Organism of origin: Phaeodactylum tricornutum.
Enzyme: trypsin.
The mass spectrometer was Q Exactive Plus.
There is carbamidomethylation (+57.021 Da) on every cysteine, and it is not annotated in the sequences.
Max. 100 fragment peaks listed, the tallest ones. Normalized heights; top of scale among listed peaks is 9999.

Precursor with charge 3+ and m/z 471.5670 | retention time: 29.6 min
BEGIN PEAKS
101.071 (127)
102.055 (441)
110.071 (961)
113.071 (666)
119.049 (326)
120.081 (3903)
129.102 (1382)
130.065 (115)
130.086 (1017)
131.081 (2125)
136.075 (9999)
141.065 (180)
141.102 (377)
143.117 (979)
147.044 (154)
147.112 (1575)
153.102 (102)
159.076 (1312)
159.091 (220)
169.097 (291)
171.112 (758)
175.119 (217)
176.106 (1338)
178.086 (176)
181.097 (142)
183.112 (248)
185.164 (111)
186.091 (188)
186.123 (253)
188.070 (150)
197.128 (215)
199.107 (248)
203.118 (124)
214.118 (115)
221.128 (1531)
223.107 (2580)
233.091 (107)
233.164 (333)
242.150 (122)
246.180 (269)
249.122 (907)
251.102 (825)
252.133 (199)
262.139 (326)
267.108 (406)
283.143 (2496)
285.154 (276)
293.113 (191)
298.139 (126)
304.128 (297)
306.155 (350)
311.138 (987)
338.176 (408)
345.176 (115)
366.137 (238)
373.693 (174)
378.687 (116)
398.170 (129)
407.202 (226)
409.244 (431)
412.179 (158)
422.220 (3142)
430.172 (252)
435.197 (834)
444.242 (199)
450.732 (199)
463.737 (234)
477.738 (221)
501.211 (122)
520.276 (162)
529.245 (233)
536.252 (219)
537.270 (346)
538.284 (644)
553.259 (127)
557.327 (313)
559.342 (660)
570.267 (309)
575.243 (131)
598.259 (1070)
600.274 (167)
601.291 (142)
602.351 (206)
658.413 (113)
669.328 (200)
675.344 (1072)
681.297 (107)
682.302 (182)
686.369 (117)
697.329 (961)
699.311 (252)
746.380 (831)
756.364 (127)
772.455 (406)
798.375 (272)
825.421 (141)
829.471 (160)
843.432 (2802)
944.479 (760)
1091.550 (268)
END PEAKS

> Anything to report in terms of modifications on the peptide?
No, nothing to report.

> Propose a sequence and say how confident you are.
ASYFTPAHEYVK
Match probability: 0.99
Other possibilities: none in contention

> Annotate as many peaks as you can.
147.112	y1+
246.180	y2+
409.244	y3+
538.284	y4+
675.344	y5+
338.176	y5++
746.380	y6+
373.693	y6++
843.432	y7+
422.220	y7++
944.479	y8+
1091.550	y9+
159.076	b2+
129.102	y1-H2O+
130.086	y1-NH3+
520.276	y4-H2O+
825.421	y7-H2O+
463.737	y8-H2O++
537.270	y9-H2O++
141.065	b2-H2O+
304.128	b3-H2O+
131.081	a2+
141.102	internal PA-CO
169.097	internal PA
171.112	internal TP-CO
181.097	internal TP-H2O
199.107	internal TP
221.128	internal FT-CO
223.107	internal SY-CO
233.091	internal SY-H2O
249.122	internal FT
251.102	internal SY
267.108	internal HE
283.143	internal YF-CO
293.113	internal EY
306.155	internal PAH
311.138	internal YF
398.170	internal SYF
407.202	internal TPAH
430.172	internal HEY
435.197	internal PAHE
501.211	internal AHEY
598.259	internal PAHEY
697.329	internal PAHEYV
102.055	immonium E
110.071	immonium H
120.081	immonium F
136.075	immonium Y

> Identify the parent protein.
Glycine cleavage system H protein (GDCH, B7FST3), residues 34 to 45.

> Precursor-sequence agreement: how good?
+1.4 ppm, based on a calculated m/z of 471.5663.

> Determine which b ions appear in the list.
b2.